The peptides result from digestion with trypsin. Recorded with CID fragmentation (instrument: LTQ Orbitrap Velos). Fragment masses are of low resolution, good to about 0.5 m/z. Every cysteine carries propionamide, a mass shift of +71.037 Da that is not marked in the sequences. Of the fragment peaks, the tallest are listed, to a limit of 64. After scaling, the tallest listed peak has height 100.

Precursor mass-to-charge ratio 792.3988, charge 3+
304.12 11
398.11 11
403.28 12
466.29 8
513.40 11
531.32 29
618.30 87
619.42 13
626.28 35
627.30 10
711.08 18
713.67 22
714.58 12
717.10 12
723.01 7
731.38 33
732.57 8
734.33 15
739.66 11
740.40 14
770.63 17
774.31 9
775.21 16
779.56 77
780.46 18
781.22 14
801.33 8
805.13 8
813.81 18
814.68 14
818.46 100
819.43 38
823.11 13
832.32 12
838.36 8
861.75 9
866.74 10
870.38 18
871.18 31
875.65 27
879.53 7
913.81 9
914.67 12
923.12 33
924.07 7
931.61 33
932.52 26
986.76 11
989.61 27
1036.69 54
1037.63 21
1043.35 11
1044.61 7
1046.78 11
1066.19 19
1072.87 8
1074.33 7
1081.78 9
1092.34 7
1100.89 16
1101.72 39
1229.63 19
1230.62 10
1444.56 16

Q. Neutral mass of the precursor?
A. It is 2374.175 Da, since (m/z − 1.00728) × 3 gives that value.

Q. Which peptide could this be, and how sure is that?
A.
* VNAIDLSNTDWSQISLSQVER	0.99

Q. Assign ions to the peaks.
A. y2 = 304.12; y3 = 403.28; y8++ = 466.29; b10-H2O++ or b5 = 513.40; y4 = 531.32; y5 = 618.30; y5 isotope = 619.42; b6 = 626.28; b6 isotope = 627.30; b13++ = 723.01; y6 = 731.38; y6 isotope = 732.57; b14-H2O++ = 770.63; y13++ = 775.21; b14++ = 779.56; y7 = 818.46; y7 isotope = 819.43; b15++ or y14-H2O++ = 823.11; y14++ = 832.32; y15++ = 875.65; b16++ = 879.53; b17++ = 923.12; y8 = 931.61; y17++ = 989.61; b19++ = 1036.69; y19++ = 1081.78; b20-H2O++ = 1092.34; b11 = 1229.63; b11 isotope = 1230.62; b13 = 1444.56

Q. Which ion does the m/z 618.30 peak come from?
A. Peak m/z 618.30 -> y5: the last 5 residues (SQVER), charge 1+.

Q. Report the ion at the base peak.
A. Ion y7 is the peak at m/z 818.46: the last 7 residues (SLSQVER), charge 1+.

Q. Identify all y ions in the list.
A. y2, y3, y4, y5, y6, y7, y8, y13, y14, y15, y17 and y19.

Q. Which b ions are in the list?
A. b6, b11, b13, b14, b16, b17 and b19.